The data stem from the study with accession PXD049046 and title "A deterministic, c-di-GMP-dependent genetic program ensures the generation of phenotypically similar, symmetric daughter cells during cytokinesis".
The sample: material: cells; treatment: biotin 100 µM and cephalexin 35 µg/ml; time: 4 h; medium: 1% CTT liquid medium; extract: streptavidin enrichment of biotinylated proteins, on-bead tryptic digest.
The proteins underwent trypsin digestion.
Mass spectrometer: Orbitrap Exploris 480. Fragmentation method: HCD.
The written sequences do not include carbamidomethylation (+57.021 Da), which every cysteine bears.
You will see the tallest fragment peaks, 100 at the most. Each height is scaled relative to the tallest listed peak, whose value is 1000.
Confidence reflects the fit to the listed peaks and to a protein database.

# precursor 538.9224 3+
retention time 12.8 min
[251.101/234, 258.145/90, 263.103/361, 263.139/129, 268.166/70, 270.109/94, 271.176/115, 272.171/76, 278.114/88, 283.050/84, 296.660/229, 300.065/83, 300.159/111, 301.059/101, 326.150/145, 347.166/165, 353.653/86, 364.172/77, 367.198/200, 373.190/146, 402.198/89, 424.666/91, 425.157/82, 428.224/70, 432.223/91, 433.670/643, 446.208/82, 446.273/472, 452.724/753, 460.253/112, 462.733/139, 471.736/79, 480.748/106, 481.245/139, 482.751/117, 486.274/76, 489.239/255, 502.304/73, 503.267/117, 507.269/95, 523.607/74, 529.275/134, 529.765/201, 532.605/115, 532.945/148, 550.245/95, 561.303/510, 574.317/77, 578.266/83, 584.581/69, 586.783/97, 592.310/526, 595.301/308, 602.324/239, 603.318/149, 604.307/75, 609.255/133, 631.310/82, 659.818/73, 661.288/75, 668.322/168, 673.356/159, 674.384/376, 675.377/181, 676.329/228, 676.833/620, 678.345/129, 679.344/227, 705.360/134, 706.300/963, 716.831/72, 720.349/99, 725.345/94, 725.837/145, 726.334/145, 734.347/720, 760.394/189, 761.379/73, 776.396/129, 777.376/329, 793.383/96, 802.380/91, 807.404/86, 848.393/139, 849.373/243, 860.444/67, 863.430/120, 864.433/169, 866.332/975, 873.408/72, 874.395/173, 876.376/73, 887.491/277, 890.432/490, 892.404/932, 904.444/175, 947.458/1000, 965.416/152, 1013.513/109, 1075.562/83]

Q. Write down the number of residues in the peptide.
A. Its length is 14 residues.

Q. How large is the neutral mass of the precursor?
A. 1613.745 Da, which is the difference m/z − 1.00728 multiplied by 3.

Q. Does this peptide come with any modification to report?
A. The answer is no.

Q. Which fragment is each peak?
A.
ion	m/z
b2	263.103
y5(2+)	296.660
y3	367.198
b8-H2O(2+)	446.208
y10-H2O(2+)	529.275
y10-NH3(2+)	529.765
y11-NH3(2+)	586.783
y5	592.310
y11(2+)	595.301
y12-NH3(2+)	668.322
y12(2+)	676.833
y13-H2O(2+)	725.345
y13(2+)	734.347
y7	793.383
y8-NH3	873.408
y8	890.432
y9	947.458
y10	1075.562

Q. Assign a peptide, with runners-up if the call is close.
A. FDYNKGPSNPQGYK 98%

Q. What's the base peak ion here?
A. The peak at m/z 947.458 is y9: the last 9 residues (GPSNPQGYK), charge 1+.

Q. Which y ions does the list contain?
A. y3, y5, y7, y8, y9, y10, y11, y12 and y13.

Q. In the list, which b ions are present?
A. b2.

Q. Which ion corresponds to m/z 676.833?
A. Identity of m/z 676.833: y12(2+) - the last 12 residues (YNKGPSNPQGYK), charge 2+.